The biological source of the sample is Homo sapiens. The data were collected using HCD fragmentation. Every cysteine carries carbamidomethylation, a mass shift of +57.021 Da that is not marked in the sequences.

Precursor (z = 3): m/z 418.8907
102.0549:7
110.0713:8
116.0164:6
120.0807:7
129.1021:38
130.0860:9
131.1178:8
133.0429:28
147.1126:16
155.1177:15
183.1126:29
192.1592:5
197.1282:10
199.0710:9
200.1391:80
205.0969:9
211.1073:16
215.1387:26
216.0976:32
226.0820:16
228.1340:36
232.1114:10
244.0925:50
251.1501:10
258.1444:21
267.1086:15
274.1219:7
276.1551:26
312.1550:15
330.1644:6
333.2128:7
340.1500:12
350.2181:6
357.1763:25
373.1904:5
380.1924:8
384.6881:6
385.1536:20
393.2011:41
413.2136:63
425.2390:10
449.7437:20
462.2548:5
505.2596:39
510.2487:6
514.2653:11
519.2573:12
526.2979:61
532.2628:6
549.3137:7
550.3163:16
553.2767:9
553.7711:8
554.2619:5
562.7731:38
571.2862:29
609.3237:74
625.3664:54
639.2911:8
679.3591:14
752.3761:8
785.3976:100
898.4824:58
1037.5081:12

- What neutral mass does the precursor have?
  1253.650 Da, which is the difference m/z − 1.00728 multiplied by 3.

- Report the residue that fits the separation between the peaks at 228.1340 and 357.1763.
  The spacing comes out at 129.0423. That corresponds to glutamine (Q) with deamidation, residue mass 129.0426.

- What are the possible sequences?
  LNQ(+0.98)LCVLHEK
Confidence: 99%

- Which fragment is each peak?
  147.1126 = y1; 276.1551 = y2; 413.2136 = y3; 526.2979 = y4; 625.3664 = y5; 785.3976 = y6; 393.2011 = y6 2+; 898.4824 = y7; 449.7437 = y7 2+; 514.2653 = y8 2+; 571.2862 = y9 2+; 228.1340 = b2; 357.1763 = b3; 129.1021 = y1-H2O; 130.0860 = y1-NH3; 258.1444 = y2-H2O; 384.6881 = y6-NH3 2+; 505.2596 = y8-H2O 2+; 562.7731 = y9-NH3 2+; 211.1073 = b2-NH3; 340.1500 = b3-NH3; 200.1391 = a2; 216.0976 = int NQ(+0.98)-CO; 244.0925 = int NQ(+0.98); 251.1501 = int LH; 267.1086 = int HE; 274.1219 = int LC; 350.2181 = int VLH; 373.1904 = int LCV; 380.1924 = int LHE; 510.2487 = int CVLH; 102.0549 = imm. E; 110.0713 = imm. H; 133.0429 = imm. C(cam)

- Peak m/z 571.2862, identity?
  That peak, m/z 571.2862, is y9 2+: the last 9 residues (NQLCVLHEK), charge 2+.

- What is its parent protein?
  Albumin (ALB, P02768), residues 481 to 490.

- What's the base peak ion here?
  That peak, m/z 785.3976, is y6: the last 6 residues (CVLHEK), charge 1+.

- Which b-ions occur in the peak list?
  b2 and b3.